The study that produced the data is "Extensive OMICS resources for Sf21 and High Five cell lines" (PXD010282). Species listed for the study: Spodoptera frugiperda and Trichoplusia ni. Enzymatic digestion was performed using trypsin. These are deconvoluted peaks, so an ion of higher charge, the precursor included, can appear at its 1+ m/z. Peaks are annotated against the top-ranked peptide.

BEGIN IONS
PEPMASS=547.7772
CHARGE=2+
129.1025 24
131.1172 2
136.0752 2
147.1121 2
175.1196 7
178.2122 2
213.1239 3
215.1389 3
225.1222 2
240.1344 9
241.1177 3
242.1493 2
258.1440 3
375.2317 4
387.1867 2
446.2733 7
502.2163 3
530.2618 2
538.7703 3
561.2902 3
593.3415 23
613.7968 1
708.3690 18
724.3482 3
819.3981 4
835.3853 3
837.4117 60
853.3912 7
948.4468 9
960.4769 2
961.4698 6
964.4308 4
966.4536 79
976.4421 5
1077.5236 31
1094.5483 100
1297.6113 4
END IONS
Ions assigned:
175.1196,y1
375.2317,y3
446.2733,y4
593.3415,y5
708.3690,y6
837.4117,y7
966.4536,y8
258.1440,b2
387.1867,b3
502.2163,b4
819.3981,y7-18
948.4468,y8-18
240.1344,b2-18
241.1177,b2-17
538.7703,p-18^2+
1094.5483,p
Suggested sequence: KEEDFASLR (confident)
Chemical formula: C47H75N13O17; Error: -0.5 ppm; Explained intensity: 74%; Protein match: CDK-activating kinase assembly factor MAT1 (LOC113499156, A0A7E5W3V7); Location: 85-93; Taxon: Trichoplusia ni; Observed mass: 1093.540 Da